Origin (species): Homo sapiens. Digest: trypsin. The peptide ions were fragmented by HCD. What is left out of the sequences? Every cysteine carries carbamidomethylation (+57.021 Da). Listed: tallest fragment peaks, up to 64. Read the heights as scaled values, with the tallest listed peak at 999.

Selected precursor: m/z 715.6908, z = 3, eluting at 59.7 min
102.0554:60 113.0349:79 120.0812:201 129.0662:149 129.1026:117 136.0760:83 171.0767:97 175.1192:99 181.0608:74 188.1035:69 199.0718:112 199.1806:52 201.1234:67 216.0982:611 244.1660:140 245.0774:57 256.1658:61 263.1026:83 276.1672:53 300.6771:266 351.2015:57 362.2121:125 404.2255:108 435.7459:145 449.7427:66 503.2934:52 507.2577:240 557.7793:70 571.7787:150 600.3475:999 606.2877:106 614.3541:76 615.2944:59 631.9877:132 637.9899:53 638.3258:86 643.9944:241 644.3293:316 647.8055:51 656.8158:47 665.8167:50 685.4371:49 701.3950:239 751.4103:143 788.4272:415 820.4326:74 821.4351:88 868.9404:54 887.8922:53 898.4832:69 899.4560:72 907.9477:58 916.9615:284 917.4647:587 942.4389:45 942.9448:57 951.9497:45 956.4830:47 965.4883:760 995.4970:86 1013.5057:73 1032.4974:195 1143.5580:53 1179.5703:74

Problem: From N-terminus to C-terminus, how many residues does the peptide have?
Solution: Its length is 21 residues.

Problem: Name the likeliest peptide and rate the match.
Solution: TNPPGGKGSGIFDESTPVQTR
Confidence in the match: high
Runners-up: -

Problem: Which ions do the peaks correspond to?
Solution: y5 = 600.3475; y19^2 = 965.4883; b2 = 216.0982; y8 = 917.4647; y7 = 788.4272; y19^3 iso1 = 644.3293; y18^2 = 916.9615; y5^2 = 300.6771; y19^3 = 643.9944; y6 = 701.3950; immonium F = 120.0812; y9 = 1032.4974; b2-NH3 = 199.0718; y3 = 404.2255; b13-NH3^2 = 606.2877; y1 = 175.1192; internal FD = 263.1026; y10 = 1179.5703; y20-H2O^2 = 1013.5057; y8-H2O = 899.4560; a2 = 188.1035; immonium E = 102.0554; y6^2 = 351.2015; internal DE = 245.0774; y2 = 276.1672; y4 = 503.2934; y19-H2O^2 = 956.4830